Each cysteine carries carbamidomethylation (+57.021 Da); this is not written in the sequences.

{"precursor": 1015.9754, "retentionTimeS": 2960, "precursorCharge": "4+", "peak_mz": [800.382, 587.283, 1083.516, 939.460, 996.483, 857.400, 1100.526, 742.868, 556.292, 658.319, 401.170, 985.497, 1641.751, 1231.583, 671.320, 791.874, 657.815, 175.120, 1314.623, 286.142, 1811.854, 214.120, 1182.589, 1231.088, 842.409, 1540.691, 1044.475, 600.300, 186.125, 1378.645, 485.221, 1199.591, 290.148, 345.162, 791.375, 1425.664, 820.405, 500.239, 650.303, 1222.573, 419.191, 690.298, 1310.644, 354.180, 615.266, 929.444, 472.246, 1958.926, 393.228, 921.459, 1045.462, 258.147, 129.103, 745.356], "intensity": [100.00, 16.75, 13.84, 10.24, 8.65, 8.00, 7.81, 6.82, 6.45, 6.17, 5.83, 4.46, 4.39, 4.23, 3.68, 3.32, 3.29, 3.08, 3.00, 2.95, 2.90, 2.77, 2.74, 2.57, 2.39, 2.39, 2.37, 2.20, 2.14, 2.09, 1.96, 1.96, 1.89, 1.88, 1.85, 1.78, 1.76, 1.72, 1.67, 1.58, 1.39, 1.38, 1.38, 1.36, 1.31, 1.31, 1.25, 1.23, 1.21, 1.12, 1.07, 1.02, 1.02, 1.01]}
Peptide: SAFDPLKNQDEINKNVMSAFGLTDDQVSGPPSAPAEDR (90%)
Modified residues: none; Elemental formula: C173H270N48O63S; Intensity explained: 34%; Bond coverage: 18 of 37; Protein: Protein TFG (TFG, Q92734)
Matched peaks:
175.120  y1
290.148  y2
345.162  internal NVM
419.191  y3
587.283  y5
658.319  y6
671.320  b12-NH3^2
745.356  y7
842.409  y8
921.459  y9-H2O
939.460  y9
996.483  y10
1083.516  y11
1182.589  y12
1222.573  y24-NH3^2
1231.088  y24^2
1231.583  y24^2 iso1
1310.644  y13
1425.664  y14
1540.691  y15
1641.751  y16
1811.854  y18
1958.926  y19

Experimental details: Sample species: Homo sapiens. Frag. method: HCD.